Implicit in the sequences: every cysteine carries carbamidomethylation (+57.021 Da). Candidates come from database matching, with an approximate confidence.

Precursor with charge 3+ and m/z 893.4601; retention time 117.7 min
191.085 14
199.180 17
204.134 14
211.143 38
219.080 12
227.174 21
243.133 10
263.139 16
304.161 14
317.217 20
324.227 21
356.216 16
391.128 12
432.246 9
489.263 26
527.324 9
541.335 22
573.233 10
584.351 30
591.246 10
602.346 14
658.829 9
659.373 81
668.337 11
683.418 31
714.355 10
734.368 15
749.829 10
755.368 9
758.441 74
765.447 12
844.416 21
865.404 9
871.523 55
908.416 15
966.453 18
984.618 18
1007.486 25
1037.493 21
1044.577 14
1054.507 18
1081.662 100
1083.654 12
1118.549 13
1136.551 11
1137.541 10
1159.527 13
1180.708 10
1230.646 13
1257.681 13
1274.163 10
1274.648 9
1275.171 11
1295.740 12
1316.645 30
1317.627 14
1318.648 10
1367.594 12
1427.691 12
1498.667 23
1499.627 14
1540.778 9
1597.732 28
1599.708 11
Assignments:
- 204.13: y2 +GK
- 317.22: y3 +I
- 432.25: y4 +D
- 489.26: y5 +G
- 602.35: y6 +I
- 659.37: y7 +G
- 758.44: y8 +V
- 871.52: y9 +I
- 984.62: y10 +L
- 1081.66: y11 +P
- 541.34: y11++
- 1180.71: y12 +V
- 1295.74: y13 +D
- 1044.58: y19++
- 1230.65: y23++
- 1274.16: y24++ +S
- 219.08: b2 +MS
- 391.13: b4 +GD
- 591.25: b6 +TV
- 1498.67: b13
- 749.83: b13++
- 1597.73: b14 +V
- 584.35: y6-H2O
- 573.23: b6-H2O
- 191.09: a2
- 199.18: internal-LI-CO
- 211.14: internal-PL
- 227.17: internal-LI
- 263.14: internal-VY
- 324.23: internal-PLI
Peptide call: MSGDTVYCLDKLDVPLIVGIGDIGK (99%)
Precursor error: -4.6 ppm
Matched intensity: 61%
Bonds covered: 16 of 24
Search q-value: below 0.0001
Neutral mass: 2677.358 Da
Order taken from the database: G3-D4, T5-V6, Y7-L12, G24-K25

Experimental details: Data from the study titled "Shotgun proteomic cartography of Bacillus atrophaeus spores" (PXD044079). The sample under study is from Bacillus atrophaeus ATCC 9372. Conditions of this sample: strain: ATCC 9372; material: spores; extract: SDS-PAGE single band, trypsin digest. The digesting enzyme was trypsin. Instrument for these spectra: Q Exactive HF.